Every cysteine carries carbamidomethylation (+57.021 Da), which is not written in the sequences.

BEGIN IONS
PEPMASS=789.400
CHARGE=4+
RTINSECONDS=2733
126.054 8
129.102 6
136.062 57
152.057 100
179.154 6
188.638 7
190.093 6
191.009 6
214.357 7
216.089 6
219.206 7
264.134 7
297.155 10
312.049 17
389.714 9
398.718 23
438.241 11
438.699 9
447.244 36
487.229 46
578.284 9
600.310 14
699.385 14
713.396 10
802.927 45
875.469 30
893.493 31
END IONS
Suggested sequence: VSHYIINSSGPRPPVPPS[+79.9663]PAQPPPGVSPSR [85%]
Formula: C138H217N40O43P; Share of listed intensity explained: 54%; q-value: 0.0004; Protein match: Adapter molecule crk (CRK, P46108); Residues: 57-86; Neutral mass: 3153.571 Da; Order not fixed by the main ion series: V1-Y4, N7-P11, R12-V15, P16-Q21, P24-R30
Ions assigned:
* 297.155 = int(PAQ)
* 389.714 = y8-H2O^2
* 398.718 = y8^2
* 438.241 = y9-H2O^2
* 447.244 = y9^2
* 487.229 = b4
* 578.284 = b11^2
* 600.310 = b5
* 699.385 = y7
* 713.396 = b6
* 802.927 = b15^2
* 875.469 = y9-H2O
* 893.493 = y9

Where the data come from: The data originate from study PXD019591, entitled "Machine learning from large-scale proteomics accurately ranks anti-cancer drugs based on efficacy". Organism: Homo sapiens. Recorded for this sample: material: cancer cell line. Proteins were cut into peptides with trypsin. Measurements were performed with Q Exactive Plus as the instrument.